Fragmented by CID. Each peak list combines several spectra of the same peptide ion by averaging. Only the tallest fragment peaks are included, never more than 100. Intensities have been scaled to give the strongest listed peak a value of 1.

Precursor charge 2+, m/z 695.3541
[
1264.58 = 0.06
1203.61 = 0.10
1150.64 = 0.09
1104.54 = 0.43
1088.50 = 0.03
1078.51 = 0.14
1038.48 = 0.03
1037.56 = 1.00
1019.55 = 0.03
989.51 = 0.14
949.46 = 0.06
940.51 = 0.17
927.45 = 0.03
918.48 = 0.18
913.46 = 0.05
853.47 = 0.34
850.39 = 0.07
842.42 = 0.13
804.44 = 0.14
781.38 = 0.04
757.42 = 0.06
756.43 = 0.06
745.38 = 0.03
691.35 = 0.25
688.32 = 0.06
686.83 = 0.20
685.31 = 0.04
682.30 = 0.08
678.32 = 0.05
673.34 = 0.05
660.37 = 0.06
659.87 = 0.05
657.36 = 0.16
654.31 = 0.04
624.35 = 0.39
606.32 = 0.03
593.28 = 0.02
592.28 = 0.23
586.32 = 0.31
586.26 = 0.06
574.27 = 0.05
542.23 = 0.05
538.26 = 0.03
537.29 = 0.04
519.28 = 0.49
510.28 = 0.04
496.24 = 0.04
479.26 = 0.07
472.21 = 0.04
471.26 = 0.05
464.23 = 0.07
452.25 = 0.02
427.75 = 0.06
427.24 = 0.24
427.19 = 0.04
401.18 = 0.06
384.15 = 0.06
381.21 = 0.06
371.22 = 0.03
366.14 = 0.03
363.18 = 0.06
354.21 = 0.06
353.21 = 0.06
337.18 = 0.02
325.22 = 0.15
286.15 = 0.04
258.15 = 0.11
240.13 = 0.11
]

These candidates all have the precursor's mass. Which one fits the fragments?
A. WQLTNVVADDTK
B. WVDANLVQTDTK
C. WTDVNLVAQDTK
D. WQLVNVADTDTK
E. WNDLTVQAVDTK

WVDANLVQTDTK, labeled B.

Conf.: 0.99
Fragment annotation:
ion	m/z
a(2)+	258.15
b(2)+	286.15
y(6)-H2O++	337.18
y(3)+	363.18
b(3)+	401.18
y(4)+	464.23
b(4)+	472.21
y(5)-H2O+	574.27
b(5)+	586.26
y(5)+	592.28
y(5)+ isotope	593.28
y(6)-H2O+	673.34
b(6)-NH3+	682.30
p-NH3++	686.83
y(6)+	691.35
b(7)-NH3+	781.38
y(7)+	804.44
y(8)+	918.48
y(9)+	989.51
y(10)+	1104.54
y(11)+	1203.61